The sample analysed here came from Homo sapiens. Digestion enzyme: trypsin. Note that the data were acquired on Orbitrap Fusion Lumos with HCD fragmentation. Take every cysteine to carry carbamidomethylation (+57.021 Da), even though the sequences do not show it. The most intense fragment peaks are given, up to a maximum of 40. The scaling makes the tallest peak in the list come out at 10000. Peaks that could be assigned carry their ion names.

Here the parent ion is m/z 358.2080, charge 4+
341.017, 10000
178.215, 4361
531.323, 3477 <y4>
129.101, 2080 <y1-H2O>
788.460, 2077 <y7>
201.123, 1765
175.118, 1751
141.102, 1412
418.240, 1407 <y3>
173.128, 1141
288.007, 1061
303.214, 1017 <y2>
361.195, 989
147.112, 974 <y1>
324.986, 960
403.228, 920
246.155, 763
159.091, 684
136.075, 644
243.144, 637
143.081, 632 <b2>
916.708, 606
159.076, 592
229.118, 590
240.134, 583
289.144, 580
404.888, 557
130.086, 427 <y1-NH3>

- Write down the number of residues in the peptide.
  The peptide is 13 residues long.

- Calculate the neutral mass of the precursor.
  Result 1428.803 Da; calc: (m/z − 1.00728) × 4.

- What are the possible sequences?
  AAK(+114.04)GTVGSILDRK
Estimated probability: 0.99